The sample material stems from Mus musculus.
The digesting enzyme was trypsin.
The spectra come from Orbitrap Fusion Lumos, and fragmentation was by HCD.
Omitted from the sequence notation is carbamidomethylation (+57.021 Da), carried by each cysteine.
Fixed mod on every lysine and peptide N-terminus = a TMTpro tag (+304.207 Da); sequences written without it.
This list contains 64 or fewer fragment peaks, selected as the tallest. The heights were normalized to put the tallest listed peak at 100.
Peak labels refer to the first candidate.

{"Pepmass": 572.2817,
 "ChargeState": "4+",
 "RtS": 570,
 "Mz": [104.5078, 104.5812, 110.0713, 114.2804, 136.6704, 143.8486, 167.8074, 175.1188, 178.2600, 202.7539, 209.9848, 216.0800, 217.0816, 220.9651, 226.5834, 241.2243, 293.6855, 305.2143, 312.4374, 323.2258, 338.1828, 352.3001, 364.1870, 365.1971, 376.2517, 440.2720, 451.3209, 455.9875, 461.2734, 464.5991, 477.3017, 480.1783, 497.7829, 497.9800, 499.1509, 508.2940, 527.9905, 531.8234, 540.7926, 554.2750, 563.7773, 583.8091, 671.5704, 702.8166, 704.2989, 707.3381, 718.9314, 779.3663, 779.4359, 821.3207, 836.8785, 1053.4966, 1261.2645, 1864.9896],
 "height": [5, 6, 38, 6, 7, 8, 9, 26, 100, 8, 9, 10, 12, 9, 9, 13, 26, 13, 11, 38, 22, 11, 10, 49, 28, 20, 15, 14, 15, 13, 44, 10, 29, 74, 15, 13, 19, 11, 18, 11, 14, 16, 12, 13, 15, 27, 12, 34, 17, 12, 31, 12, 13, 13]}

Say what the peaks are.
365.1971: b4 2+, 477.3017: b2, 110.0713: immonium H, 779.3663: y12 2+, 836.8785: y13 2+, 497.7829: y6 2+, 376.2517: b1, 707.3381: y10 2+, 440.2720: y5 2+, 583.8091: y8 2+, 451.3209: y1, 704.2989: b11 2+, 305.2143: intact tag

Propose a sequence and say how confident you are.
ATHDGSSCGDDRNSAK
Assignment confidence: 99%